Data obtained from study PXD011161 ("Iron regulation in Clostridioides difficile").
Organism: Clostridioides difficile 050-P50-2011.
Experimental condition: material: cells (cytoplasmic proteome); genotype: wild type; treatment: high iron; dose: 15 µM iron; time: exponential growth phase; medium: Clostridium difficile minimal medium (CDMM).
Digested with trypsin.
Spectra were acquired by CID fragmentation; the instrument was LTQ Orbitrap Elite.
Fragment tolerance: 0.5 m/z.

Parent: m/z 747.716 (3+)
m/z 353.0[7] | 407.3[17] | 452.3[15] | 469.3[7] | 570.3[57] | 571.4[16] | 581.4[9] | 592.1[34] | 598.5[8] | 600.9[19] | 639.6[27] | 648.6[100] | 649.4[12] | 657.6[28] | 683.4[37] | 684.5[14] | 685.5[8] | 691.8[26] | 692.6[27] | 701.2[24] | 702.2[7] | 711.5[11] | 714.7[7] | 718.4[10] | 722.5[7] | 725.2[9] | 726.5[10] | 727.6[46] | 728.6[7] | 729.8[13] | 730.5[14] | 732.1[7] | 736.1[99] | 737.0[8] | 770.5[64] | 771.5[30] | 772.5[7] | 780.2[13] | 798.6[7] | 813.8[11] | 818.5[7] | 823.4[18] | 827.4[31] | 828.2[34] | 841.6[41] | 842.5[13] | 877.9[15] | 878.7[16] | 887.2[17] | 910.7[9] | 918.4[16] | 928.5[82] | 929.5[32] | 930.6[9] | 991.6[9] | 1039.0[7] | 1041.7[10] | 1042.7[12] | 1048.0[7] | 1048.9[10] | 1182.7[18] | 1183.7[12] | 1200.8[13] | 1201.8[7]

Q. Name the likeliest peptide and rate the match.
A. QQIVESLDEGTISASIYM(+15.99)LK
Posterior probability: 99%

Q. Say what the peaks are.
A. 407.3 = y3, 452.3 = b4-NH3, 469.3 = b4, 570.3 = y4, 571.4 = y4 iso1, 581.4 = b5-NH3, 598.5 = b5, 648.6 = b12-H2O++, 657.6 = b12++, 683.4 = y5, 684.5 = y5 iso1, 701.2 = b13++, 722.5 = y13++, 727.6 = b14-H2O++, 770.5 = y6, 771.5 = y6 iso1, 780.2 = b15++, 798.6 = b7, 827.4 = b16-H2O++, 841.6 = y7, 842.5 = y7 iso1, 887.2 = y16++, 918.4 = b17++, 928.5 = y8, 929.5 = y8 iso1, 991.6 = b18++, 1041.7 = y9, 1042.7 = b9, 1200.8 = b11, 1201.8 = b11 iso1